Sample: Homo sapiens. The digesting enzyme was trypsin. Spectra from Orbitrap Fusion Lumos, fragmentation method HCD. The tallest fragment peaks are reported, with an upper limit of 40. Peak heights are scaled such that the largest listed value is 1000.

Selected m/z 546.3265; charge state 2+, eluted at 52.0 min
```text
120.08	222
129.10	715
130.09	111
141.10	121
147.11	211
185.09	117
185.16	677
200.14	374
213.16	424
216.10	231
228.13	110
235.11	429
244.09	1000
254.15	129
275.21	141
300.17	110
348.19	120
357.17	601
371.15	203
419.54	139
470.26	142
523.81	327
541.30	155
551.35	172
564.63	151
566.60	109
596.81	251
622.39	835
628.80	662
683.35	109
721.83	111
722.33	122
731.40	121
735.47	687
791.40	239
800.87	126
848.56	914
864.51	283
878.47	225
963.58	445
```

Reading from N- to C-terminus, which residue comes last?
K, lysine.

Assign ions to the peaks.
147.11 → y1
275.21 → y2
551.35 → y4
622.39 → y5
735.47 → y6
848.56 → y7
963.58 → y8
244.09 → b2
357.17 → b3
470.26 → b4
541.30 → b5
129.10 → y1-H2O
130.09 → y1-NH3
216.10 → a2
235.11 → int AY
348.19 → int IAY

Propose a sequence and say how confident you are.
[+57.0215]-ADLIAYLKK - 0.85

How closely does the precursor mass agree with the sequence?
Calculated m/z: 546.3266; error: -0.2 ppm.

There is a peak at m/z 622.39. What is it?
m/z 622.39 is assigned as y5, that is, the last 5 residues (AYLKK), charge 1+.